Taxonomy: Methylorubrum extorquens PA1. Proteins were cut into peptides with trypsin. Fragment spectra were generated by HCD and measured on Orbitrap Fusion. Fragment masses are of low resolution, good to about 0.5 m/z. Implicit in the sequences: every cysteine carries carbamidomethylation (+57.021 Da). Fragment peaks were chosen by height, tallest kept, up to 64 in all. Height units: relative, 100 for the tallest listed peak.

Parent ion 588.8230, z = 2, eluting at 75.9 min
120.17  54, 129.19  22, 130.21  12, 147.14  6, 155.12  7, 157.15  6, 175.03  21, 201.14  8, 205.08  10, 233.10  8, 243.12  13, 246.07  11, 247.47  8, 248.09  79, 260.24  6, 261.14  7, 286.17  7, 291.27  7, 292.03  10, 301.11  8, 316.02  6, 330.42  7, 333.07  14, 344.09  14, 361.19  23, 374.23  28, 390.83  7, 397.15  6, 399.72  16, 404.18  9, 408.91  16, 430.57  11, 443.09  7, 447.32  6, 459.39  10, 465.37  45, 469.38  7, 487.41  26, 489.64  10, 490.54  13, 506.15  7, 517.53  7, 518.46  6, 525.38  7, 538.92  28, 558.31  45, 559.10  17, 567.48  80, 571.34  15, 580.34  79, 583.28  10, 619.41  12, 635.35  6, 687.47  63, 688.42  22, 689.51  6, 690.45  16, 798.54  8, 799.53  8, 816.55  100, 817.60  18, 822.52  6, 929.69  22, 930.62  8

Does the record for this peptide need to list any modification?
Yes. Reportable: oxidation on M1.

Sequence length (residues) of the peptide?
10 residues in total.

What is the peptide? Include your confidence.
M(ox)VNELSLKAR
Conf.: 98%

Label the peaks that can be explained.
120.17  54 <a1>, 129.19  22 <?>, 130.21  12 <?>, 147.14  6 <?>, 155.12  7 <?>, 157.15  6 <y1-H2O>, 175.03  21 <y1>, 201.14  8 <?>, 205.08  10 <?>, 233.10  8 <?>, 243.12  13 <?>, 246.07  11 <y2>, 247.47  8 <?>, 248.09  79 <?>, 260.24  6 <?>, 261.14  7 <?>, 286.17  7 <?>, 291.27  7 <?>, 292.03  10 <?>, 301.11  8 <?>, 316.02  6 <?>, 330.42  7 <?>, 333.07  14 <?>, 344.09  14 <b3-NH3>, 361.19  23 <b3>, 374.23  28 <y3>, 390.83  7 <?>, 397.15  6 <?>, 399.72  16 <?>, 404.18  9 <?>, 408.91  16 <y7++>, 430.57  11 <?>, 443.09  7 <?>, 447.32  6 <?>, 459.39  10 <?>, 465.37  45 <?>, 469.38  7 <y4-H2O>, 487.41  26 <y4>, 489.64  10 <?>, 490.54  13 <?>, 506.15  7 <?>, 517.53  7 <?>, 518.46  6 <?>, 525.38  7 <?>, 538.92  28 <?>, 558.31  45 <?>, 559.10  17 <?>, 567.48  80 <?>, 571.34  15 <?>, 580.34  79 <?>, 583.28  10 <?>, 619.41  12 <?>, 635.35  6 <?>, 687.47  63 <y6>, 688.42  22 <y6 isotope>, 689.51  6 <?>, 690.45  16 <b6>, 798.54  8 <y7-H2O>, 799.53  8 <y7-NH3>, 816.55  100 <y7>, 817.60  18 <y7 isotope>, 822.52  6 <?>, 929.69  22 <?>, 930.62  8 <?>

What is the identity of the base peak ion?
Peak at m/z 816.55, assigned y7: the last 7 residues (ELSLKAR), charge 1+.